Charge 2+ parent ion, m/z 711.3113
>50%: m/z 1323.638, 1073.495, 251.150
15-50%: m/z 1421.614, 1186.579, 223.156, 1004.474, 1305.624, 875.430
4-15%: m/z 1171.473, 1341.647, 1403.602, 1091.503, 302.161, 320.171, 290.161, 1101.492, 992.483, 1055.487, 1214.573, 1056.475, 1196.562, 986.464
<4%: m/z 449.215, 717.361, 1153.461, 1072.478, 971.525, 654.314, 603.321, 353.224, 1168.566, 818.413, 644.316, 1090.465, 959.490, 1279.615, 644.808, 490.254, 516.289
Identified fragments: 353.224 (y3+ +ATR[Label:13C(6)]); 516.289 (y4+ +Y); 603.321 (y5+ +S); 717.361 (y6+ +N); 818.413 (y7+ +T); 875.430 (y8+ +G); 1004.474 (y9+ +E); 1171.473 (y10+ +S[Phospho]); 251.150 (b2+ +HL); 986.464 (y9-H2O+); 1073.495 (y10-H3PO4+); 1153.461 (y10-H2O+); 1186.579 (y11-H3PO4+); 320.171 (b3-H3PO4+); 449.215 (b4-H3PO4+); 223.156 (a2+); 1421.614 (precursor+)
Candidate peptides:
- HLS[Phospho]EGTNSYATR[Label:13C(6)] (near certain, 99%)
PTMs: phosphorylation on S3 and a heavy SILAC label on R12 | Chemical formula: C49[13C]6H87N18O24P | Explained intensity: 59% | Cleavages seen: 8 of 11 | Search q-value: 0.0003 | Protein match: MORC family CW-type zinc finger protein 3 (MORC3, Q14149) | Location: 512-523 | Protein's organism: Homo sapiens | Neutral mass: 1420.608 Da | Stretches of unproven order: H1-L2, A10-R12

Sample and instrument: Source organism: Homo sapiens. The enzyme used for digestion was trypsin. Analysis was carried out on Q Exactive HF-X. Fragment peaks have been charge-reduced to 1+ wherever their charge could be determined.